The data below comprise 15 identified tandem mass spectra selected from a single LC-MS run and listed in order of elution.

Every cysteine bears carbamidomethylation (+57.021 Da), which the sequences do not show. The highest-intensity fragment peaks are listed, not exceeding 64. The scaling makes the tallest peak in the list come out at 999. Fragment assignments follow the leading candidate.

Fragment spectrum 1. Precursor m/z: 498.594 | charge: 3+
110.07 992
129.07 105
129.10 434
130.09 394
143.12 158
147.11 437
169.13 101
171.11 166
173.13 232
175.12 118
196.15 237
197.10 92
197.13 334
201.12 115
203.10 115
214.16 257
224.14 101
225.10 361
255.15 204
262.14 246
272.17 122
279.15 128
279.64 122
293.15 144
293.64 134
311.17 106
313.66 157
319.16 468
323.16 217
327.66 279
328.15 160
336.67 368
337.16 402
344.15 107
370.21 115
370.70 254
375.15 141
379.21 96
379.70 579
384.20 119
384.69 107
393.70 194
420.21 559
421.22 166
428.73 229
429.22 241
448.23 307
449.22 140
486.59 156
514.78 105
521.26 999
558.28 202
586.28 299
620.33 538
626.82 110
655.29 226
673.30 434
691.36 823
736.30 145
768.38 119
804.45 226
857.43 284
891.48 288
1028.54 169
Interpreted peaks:
110.07,imm H
129.10,y1-H2O
130.09,y1-NH3
143.12,int AV-CO
147.11,y1
171.11,int AV
173.13,int LS-CO
197.10,int SH-CO
201.12,int LS
203.10,int TT
214.16,a2
224.14,b2-H2O
225.10,int SH
262.14,y2
293.15,b5-H2O++
293.64,b5-NH3++
311.17,b3-H2O
319.16,y3
336.67,b6-H2O++
337.16,b6-NH3++
375.15,int TTGD
393.70,b7-NH3++
420.21,y4
428.73,b8-H2O++
429.22,b8-NH3++
448.23,b4-H2O
514.78,y10++
521.26,y5
586.28,b5-NH3
620.33,y6
626.82,y12++
673.30,b6-NH3
691.36,y7
804.45,y8
857.43,b8-NH3
891.48,y9
1028.54,y10
Ranking:
1. QLSHHSIAVTTGDK 0.99
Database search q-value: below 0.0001
Source protein: ADF-H domain-containing protein (FUG_LOCUS428783, A0A2H3G433)

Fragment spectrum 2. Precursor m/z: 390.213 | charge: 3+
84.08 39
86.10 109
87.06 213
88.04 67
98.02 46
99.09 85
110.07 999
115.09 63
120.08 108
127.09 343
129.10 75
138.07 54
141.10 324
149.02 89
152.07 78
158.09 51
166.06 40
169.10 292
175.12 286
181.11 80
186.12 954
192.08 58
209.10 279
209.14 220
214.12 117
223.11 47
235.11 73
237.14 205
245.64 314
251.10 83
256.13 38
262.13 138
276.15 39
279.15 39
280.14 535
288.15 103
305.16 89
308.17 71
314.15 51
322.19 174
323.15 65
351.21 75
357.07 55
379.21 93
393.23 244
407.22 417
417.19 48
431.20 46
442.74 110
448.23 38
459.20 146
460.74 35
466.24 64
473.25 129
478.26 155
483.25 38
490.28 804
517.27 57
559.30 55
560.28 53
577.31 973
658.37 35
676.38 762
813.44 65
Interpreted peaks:
87.06,a1
110.07,imm H
120.08,imm F
141.10,int PA-CO
158.09,y1-NH3
169.10,int PA
175.12,y1
181.11,int AH-CO
186.12,a2
209.10,int AH
209.14,int HV-CO
214.12,b2
237.14,int HV
245.64,y4++
256.13,int SPA
280.14,int AAH
288.15,b6-NH3++
305.16,y2-NH3
308.17,int AHV
322.19,y2
379.21,int VAAH
393.23,y3
407.22,y7++
442.74,y8++
473.25,y4-NH3
478.26,y9++
490.28,y4
559.30,y5-H2O
560.28,y5-NH3
577.31,y5
658.37,y6-H2O
676.38,y6
813.44,y7
Ranking:
1. NVAAHVSPAFR 0.99
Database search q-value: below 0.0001
Source protein: Small ribosomal subunit protein uS17 N-terminal domain-containing protein (FUG_LOCUS541958, A0A4E9EL29)

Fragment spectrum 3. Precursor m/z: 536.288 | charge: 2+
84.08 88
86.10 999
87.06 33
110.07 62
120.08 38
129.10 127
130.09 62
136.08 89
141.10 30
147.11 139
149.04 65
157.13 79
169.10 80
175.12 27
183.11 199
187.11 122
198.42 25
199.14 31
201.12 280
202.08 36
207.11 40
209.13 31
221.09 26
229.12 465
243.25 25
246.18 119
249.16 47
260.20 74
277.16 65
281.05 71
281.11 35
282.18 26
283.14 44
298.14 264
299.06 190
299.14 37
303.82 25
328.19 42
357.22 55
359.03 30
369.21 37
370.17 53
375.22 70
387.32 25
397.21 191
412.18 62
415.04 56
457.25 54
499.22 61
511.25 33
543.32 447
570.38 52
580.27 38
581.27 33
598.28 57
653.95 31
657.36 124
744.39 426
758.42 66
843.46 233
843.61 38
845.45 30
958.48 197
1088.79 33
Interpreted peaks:
84.08,imm K-NH3
86.10,imm L/I
87.06,imm N
129.10,y1-H2O
130.09,y1-NH3
141.10,int PA-CO
147.11,y1
169.10,int PA
187.11,int VS
201.12,a2
202.08,int SN
229.12,b2
246.18,y2
283.14,int NPA
298.14,int PAE
299.14,int SNP
328.19,b3
357.22,y3-H2O
370.17,int SNPA
375.22,y3
397.21,b4-H2O
412.18,int NPAE
511.25,b5-H2O
543.32,y5
657.36,y6
744.39,y7
843.46,y8
958.48,y9
Ranking:
1. LDVSNPAEVK 0.99
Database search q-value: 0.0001
Source protein: Oxidoreductase (FUG_LOCUS72739, A0A2H3GMR9)

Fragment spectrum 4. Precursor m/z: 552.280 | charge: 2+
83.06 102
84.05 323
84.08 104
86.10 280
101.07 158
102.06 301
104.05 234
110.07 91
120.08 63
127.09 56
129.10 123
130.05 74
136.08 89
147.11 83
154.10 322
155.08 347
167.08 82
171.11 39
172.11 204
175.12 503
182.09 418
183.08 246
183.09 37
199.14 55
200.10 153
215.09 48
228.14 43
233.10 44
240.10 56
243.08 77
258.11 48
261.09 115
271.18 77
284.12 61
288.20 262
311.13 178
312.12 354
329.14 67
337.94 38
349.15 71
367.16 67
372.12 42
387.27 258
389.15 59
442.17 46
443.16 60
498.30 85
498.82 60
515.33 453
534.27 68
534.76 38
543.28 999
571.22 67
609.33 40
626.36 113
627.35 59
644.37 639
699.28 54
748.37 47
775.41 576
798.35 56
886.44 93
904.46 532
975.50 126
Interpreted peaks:
84.05,imm E-H2O
86.10,imm L/I
101.07,a1
102.06,imm E
104.05,imm M
172.11,a2
175.12,y1
182.09,b2-H2O
183.08,b2-NH3
200.10,b2
228.14,int QV
233.10,int EM-CO
240.10,int EQ-H2O
243.08,int EM-H2O
258.11,int EQ
261.09,int EM
271.18,y2-NH3
288.20,y2
311.13,b3-H2O
312.12,b3-NH3
329.14,b3
387.27,y3
389.15,int MEQ
442.17,b4-H2O
443.16,b4-NH3
498.30,y4-NH3
515.33,y4
543.28,parent-H2O++
571.22,b5-H2O
626.36,y5-H2O
627.35,y5-NH3
644.37,y5
699.28,b6-H2O
775.41,y6
798.35,b7-H2O
886.44,y7-H2O
904.46,y7
975.50,y8
Ranking:
1. QAEMEQVLR 0.99
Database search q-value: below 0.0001
Source protein: Phosphoglycolate phosphatase (FUG_LOCUS89395, A0A4U9EVJ6)

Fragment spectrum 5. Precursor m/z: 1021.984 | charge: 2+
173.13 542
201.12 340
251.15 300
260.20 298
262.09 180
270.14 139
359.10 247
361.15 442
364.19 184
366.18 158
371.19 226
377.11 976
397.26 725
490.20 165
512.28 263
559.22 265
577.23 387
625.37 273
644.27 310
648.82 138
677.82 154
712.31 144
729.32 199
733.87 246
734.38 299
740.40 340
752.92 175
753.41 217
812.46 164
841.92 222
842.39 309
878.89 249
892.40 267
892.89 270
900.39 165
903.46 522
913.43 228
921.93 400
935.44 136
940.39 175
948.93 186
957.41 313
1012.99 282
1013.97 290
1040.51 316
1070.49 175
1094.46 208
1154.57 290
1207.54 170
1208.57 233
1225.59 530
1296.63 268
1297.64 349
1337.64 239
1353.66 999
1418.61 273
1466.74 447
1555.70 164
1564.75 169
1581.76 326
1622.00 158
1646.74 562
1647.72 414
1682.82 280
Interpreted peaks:
173.13,a2
201.12,b2
251.15,int HL
260.20,y2
262.09,int CT
359.10,int CTD-H2O
361.15,b3
377.11,int CTD
397.26,y3
490.20,int LCTD
512.28,y4
559.22,b5-H2O
577.23,b5
625.37,y5
648.82,y11++
729.32,b7-H2O
733.87,y13++
734.38,y13++ isotope
740.40,y6
841.92,y15++
903.46,y7
913.43,y16-NH3++
921.93,y16++
948.93,b17++
1012.99,parent-H2O++
1040.51,y8
1154.57,y9
1208.57,y10-NH3
1225.59,y10
1296.63,y11
1297.64,y11 isotope
1353.66,y12
1418.61,b13
1466.74,y13
1564.75,y14-NH3
1581.76,y14
1646.74,b15
1682.82,y15
Ranking:
1. SLCTDLGAANHYDLDHLK 0.99
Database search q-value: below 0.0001
Source protein: adenosine kinase (FUG_LOCUS245057, A0A4U9ETQ3)

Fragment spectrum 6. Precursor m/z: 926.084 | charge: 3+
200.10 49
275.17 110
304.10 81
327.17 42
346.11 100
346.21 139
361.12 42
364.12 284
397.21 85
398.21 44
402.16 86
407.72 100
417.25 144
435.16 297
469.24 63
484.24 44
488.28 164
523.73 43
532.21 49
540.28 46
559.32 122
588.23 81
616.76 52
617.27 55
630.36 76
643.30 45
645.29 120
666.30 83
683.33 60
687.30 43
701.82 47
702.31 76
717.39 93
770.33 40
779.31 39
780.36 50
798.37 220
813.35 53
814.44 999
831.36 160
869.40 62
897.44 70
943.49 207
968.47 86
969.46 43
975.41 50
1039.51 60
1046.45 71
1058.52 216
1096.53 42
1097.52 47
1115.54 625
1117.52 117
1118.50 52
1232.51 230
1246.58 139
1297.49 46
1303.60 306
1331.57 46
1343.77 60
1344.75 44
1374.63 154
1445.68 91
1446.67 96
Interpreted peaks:
200.10,int GAA
275.17,y3
304.10,int MGD
327.17,int PSAA
346.11,b3-H2O
346.21,y4
361.12,int GMGD
364.12,b3
397.21,int PIGE
398.21,int PSAAA
407.72,y10++
417.25,y5
435.16,b4
469.24,int PSAAAA
484.24,int PIGES
488.28,y6
532.21,b5
559.32,y7
630.36,y8
643.30,y15-H2O++
645.29,b6
702.31,b7
717.39,y9
813.35,b8-H2O
814.44,y10
831.36,b8
943.49,y11
975.41,b10
1046.45,b11
1058.52,y12
1097.52,y13-H2O
1115.54,y13
1232.51,b13
1246.58,y14
1303.60,y15
1331.57,b14
1374.63,y16
1445.68,y17
Ranking:
1. DTM(ox)APIGESGAADVAAGMGDEPSAAAAAGAK 0.99
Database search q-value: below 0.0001
Source protein: Eukaryotic translation initiation factor 3 subunit G (TIF35, A0A2H3HAH5)

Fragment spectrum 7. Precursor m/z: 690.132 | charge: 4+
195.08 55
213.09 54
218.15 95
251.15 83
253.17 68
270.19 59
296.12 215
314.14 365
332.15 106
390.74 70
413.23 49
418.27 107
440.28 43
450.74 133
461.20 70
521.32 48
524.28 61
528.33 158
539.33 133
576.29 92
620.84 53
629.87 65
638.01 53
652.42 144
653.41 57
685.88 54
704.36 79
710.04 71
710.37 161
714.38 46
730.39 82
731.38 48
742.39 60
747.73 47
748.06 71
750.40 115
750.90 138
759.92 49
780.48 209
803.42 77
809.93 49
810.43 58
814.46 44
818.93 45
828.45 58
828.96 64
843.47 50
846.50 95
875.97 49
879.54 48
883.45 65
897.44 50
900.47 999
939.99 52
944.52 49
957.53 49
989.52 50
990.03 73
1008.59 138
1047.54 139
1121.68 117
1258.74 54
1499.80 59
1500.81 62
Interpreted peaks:
218.15,y2
253.17,b2-NH3
270.19,b2
390.74,b7++
418.27,y4
440.28,b8++
521.32,b5-H2O
539.33,b5
629.87,b11++
638.01,b16+++
652.42,b6
685.88,parent-NH3++++
710.04,b18+++
710.37,b18+++ isotope
747.73,b19+++
748.06,b19+++ isotope
750.40,y13++
750.90,y13++ isotope
759.92,b13++
780.48,b7
809.93,y14-H2O++
810.43,y14-NH3++
818.93,y14++
828.45,b14++
846.50,y8
879.54,b8
939.99,y16++
957.53,y9-NH3
989.52,y17++
990.03,y17++ isotope
1008.59,b9
1121.68,b10
1258.74,b11
1499.80,y13
1500.81,b13-H2O
Ranking:
1. IRPATLQVELHPYHQQSELVSLAK 0.99
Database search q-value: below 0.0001
Source protein: NADP-dependent oxidoreductase domain-containing protein (FUG_LOCUS289752, A0A2H3GEX1)

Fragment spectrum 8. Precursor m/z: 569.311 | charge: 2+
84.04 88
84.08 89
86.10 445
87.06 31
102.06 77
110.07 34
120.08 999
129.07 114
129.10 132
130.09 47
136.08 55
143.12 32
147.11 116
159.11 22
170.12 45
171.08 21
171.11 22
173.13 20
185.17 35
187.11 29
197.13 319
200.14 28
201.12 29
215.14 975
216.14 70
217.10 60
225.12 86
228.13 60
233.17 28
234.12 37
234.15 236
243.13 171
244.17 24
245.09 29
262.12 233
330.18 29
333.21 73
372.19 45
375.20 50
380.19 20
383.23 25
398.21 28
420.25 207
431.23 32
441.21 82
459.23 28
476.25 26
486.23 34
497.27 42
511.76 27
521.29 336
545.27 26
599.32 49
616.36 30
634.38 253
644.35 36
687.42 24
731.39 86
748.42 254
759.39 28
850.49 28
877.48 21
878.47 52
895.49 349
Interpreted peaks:
84.04,imm E-H2O
84.08,imm K-NH3
86.10,imm L/I
87.06,imm N
102.06,a1
120.08,imm F
129.10,y1-H2O
130.09,y1-NH3
147.11,y1
159.11,int SV-CO
187.11,int SV
200.14,int NL-CO
215.14,a2
216.14,y2-H2O
225.12,b2-H2O
228.13,int NL
234.12,int FN-CO
234.15,y2
243.13,b2
262.12,int FN
333.21,y3
372.19,b3-H2O
420.25,y4
476.25,int FNLT
486.23,b4-H2O
521.29,y5
599.32,b5-H2O
634.38,y6
731.39,y7-NH3
748.42,y7
877.48,y8-H2O
878.47,y8-NH3
895.49,y8
Ranking:
1. EIFNLTSVSK 0.99
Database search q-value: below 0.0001
Source protein: Transcription initiation factor IIB (FUG_LOCUS145449, A0A2H3G4R2)

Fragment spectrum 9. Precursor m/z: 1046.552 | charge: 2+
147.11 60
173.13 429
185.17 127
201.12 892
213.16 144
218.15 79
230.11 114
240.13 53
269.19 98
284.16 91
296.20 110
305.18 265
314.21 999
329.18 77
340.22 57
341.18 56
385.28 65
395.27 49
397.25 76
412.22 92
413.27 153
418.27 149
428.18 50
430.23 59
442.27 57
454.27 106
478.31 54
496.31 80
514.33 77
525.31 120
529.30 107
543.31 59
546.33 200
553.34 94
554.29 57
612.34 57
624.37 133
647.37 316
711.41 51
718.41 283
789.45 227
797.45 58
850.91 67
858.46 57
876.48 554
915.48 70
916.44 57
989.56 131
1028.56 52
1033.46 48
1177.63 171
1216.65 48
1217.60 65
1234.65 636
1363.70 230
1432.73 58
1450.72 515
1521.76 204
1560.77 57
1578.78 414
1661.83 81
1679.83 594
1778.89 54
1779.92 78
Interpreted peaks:
147.11,y1
173.13,a2
185.17,int VL-CO
201.12,b2
213.16,int VL
218.15,y2
230.11,int TQ
296.20,b3-H2O
305.18,y3
314.21,b3
329.18,int QLS
385.28,a4
395.27,b4-H2O
413.27,b4
418.27,y4
430.23,int TQLS
496.31,b5-H2O
514.33,b5
529.30,y5-NH3
546.33,y5
553.34,b6-H2O
624.37,b7-H2O
647.37,y6
711.41,b8-H2O
718.41,y7
789.45,y8
858.46,b9
876.48,y9
915.48,b10
989.56,y10
1177.63,y12
1216.65,y13-H2O
1234.65,y13
1363.70,y14
1432.73,y15-H2O
1450.72,y15
1521.76,y16
1560.77,y17-H2O
1578.78,y17
1661.83,y18-H2O
1679.83,y18
1778.89,y19
Ranking:
1. TVLVTGASEGMGLSAATQLSAK 0.99
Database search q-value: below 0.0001

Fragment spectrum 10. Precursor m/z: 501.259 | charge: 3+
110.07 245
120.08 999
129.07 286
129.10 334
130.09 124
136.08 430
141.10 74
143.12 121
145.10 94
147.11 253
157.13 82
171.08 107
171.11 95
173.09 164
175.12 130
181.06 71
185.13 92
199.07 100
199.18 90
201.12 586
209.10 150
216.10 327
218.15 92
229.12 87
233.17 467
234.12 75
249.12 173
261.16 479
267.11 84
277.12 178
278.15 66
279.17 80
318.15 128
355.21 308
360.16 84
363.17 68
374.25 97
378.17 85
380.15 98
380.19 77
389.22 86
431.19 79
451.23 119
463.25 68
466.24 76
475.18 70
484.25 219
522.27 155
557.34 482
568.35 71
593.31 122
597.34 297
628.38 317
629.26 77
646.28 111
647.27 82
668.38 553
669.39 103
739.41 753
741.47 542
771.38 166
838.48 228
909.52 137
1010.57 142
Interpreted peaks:
110.07,imm H
120.08,imm F
129.10,y1-H2O
130.09,y1-NH3
143.12,int AV-CO
145.10,int TA-CO
147.11,y1
157.13,int AL-CO
171.11,int AV
173.09,int TA
185.13,int AL
199.07,b2-NH3
201.12,y2-NH3
209.10,int HA
216.10,b2
218.15,y2
249.12,int FE-CO
267.11,int EH
277.12,int FE
355.21,y3
360.16,int FET-H2O
363.17,b3
378.17,int FET
380.19,int LEH
451.23,int ALEH
466.24,y4-H2O
475.18,b4-NH3
484.25,y4
597.34,y5
646.28,b6-H2O
647.27,b6-NH3
668.38,y6
739.41,y7
838.48,y8
909.52,y9
1010.57,y10
Ranking:
1. TNFETAVAALEHAK 0.99
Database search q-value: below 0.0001
Source protein: cystathionine gamma-lyase (FUG_LOCUS257701, A0A2H3GAB9)

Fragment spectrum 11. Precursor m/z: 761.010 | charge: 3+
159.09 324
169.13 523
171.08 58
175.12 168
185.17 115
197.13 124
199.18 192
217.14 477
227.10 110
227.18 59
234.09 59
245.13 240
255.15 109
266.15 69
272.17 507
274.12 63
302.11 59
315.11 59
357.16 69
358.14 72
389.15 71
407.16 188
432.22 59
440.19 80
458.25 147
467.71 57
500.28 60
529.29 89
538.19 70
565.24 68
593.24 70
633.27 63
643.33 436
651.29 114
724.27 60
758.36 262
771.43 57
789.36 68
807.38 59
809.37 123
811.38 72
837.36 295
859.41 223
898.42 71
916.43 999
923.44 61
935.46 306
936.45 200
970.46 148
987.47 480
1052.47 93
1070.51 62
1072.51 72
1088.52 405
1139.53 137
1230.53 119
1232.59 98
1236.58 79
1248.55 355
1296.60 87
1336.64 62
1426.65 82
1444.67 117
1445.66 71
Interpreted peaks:
159.09,imm W
169.13,int PV-CO
175.12,y1
197.13,int PV
217.14,a2
245.13,b2
255.15,y2-NH3
272.17,y2
274.12,int DW-CO
302.11,int DW
357.16,int PVC
389.15,int SDW
407.16,int FGSD
458.25,y3
529.29,y4
633.27,b6-H2O
643.33,y5
651.29,b6
758.36,y6
809.37,a7
837.36,b7
859.41,y7
898.42,y8-H2O
916.43,y8
987.47,y9
1070.51,y10-H2O
1088.52,y10
1230.53,y11-H2O
1248.55,y11
1426.65,y13-H2O
1444.67,y13
Ranking:
1. IMFGSDWPVCTAGTDNAWPR 0.99
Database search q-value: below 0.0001
Source protein: Amidohydrolase-related domain-containing protein (FUG_LOCUS35168, A0A2H3FFR5)

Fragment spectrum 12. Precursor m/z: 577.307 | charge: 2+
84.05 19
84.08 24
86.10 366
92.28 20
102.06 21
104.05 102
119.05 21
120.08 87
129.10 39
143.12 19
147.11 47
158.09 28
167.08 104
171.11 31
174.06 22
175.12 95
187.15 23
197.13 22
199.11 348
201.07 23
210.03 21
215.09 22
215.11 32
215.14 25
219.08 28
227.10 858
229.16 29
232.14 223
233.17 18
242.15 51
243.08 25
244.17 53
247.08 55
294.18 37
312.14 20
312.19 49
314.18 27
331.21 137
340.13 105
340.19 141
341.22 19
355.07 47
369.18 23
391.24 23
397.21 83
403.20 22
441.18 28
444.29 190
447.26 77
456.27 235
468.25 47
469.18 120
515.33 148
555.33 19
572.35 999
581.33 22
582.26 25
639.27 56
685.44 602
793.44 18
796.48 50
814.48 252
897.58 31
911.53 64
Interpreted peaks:
84.05,a1
86.10,imm L/I
102.06,imm E
104.05,imm M
143.12,int LG-CO
158.09,y1-NH3
171.11,int LG
175.12,y1
199.11,int PE-CO
215.09,a2
215.11,y2-NH3
227.10,int PE
232.14,y2
242.15,int LGA
243.08,b2
312.14,a3
314.18,y3-NH3
331.21,y3
340.13,b3
340.19,int PEL
341.22,int GALV
397.21,int PELG
441.18,a4
444.29,y4
447.26,y9-H2O++
456.27,y9++
468.25,int PELGA
469.18,b4
515.33,y5
555.33,y6-NH3
572.35,y6
581.33,int PELGAL
582.26,b5
685.44,y7
814.48,y8
911.53,y9
Ranking:
1. (pyro)-QMPELGALVGR 0.99
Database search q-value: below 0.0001
Source protein: Uncharacterized protein (FUG_LOCUS562294, A0A4U9F5E6)

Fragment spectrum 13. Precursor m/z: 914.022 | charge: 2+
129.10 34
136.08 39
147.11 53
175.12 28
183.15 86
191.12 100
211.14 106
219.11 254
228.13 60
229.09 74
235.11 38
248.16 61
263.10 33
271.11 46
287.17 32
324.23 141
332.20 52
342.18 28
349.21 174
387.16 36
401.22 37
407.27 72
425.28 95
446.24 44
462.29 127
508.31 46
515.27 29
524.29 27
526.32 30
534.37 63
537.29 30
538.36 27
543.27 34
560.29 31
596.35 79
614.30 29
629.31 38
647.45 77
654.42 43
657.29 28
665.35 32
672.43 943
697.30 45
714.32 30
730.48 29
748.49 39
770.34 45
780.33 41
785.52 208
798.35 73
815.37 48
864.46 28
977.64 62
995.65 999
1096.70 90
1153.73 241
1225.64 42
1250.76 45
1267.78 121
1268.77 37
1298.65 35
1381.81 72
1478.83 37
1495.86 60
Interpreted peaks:
129.10,y1-H2O
147.11,y1
183.15,int PI-CO
191.12,a2
211.14,int PI
219.11,b2
228.13,int LN
229.09,int NN
248.16,y2
324.23,int PIL
332.20,b3
342.18,int LNN
349.21,y3
387.16,int NNGT
425.28,int TPIL
446.24,b4
462.29,y4
526.32,int PLLTT
534.37,int PILPL
560.29,b5
647.45,int PILPLL
654.42,y6-H2O
672.43,y6
714.32,b7-NH3
785.52,y7
815.37,b8-NH3
977.64,y9-H2O
995.65,y9
1096.70,y10
1153.73,y11
1381.81,y13
1478.83,b14
1495.86,y14
Ranking:
1. FALNNNGTPILPLLTTK 0.99
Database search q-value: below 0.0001
Source protein: Thymidylate synthase (FUG_LOCUS257824, A0A4E9DYF5)

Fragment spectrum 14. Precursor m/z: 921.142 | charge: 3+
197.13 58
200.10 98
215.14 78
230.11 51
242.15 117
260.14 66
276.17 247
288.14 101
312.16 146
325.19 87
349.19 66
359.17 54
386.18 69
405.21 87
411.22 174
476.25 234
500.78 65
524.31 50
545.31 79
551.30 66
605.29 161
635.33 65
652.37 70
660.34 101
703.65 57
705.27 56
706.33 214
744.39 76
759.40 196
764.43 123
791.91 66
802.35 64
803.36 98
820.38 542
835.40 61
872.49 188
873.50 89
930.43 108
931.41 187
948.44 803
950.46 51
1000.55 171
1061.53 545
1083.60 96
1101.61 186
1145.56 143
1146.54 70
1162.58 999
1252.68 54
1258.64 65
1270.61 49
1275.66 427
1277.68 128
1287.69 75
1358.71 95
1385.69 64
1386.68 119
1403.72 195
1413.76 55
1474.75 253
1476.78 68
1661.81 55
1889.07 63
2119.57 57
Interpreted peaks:
197.13,int PV
200.10,int AQ
215.14,int LT
230.11,y4-NH3++
242.15,int IQ
260.14,int TW-CO
276.17,y2
288.14,int TW
312.16,int PVD
349.19,b3
359.17,int TWA
405.21,y3
411.22,int PVDV
476.25,y4
500.78,b9++
524.31,int PVDVI
545.31,b5
551.30,b10++
605.29,y5
635.33,b11-H2O++
660.34,b6
706.33,y6
759.40,b7
791.91,b14-NH3++
803.36,y7-NH3
820.38,y7
872.49,b8
930.43,y8-H2O
931.41,y8-NH3
948.44,y8
1000.55,b9
1061.53,y9
1083.60,b10-H2O
1101.61,b10
1145.56,y10-NH3
1162.58,y10
1258.64,y11-NH3
1275.66,y11
1287.69,b11
1358.71,b12
1385.69,y12-H2O
1386.68,y12-NH3
1403.72,y12
1474.75,y13
Ranking:
1. YGKPVDVIQTWAQLTLQNTEAETR 0.99
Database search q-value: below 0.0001
Source protein: NADP-dependent oxidoreductase domain-containing protein (FUG_LOCUS145156, A0A4E9DQ27)

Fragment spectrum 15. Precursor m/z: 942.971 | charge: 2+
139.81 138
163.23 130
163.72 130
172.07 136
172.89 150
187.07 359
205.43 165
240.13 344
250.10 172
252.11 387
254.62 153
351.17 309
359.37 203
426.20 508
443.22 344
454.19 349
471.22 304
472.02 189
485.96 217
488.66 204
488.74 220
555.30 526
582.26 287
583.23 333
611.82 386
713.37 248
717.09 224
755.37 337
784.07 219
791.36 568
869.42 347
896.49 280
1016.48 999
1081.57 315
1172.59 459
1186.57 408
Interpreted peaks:
187.07,b2
443.22,a5
454.19,b5-NH3
471.22,b5
555.30,y5
582.26,b6-H2O
583.23,b6-NH3
896.49,y8
1172.59,y10
Ranking:
1. GEGNLEIFEEVLHNVSV 0.90
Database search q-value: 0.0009
Source protein: Microbial-type PARG catalytic domain-containing protein (FUG_LOCUS477353, A0A2H3H0W6)

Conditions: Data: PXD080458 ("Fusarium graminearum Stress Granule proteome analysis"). Species: Fusarium graminearum. The study characterises heat shock-induced stress granule-like structures in the wheat pathogen Fusarium graminearum, using purification followed by RNA-seq and proteomics. Proteins in the stress granule-enriched fraction were compared with whole-cell lysate under heat shock to find putative stress granule components, such as the mRNA export factor FgYra1. Sample conditions: extract: stress granule-enriched fraction. Proteins were subjected to digestion with trypsin. Which instrument? Q Exactive.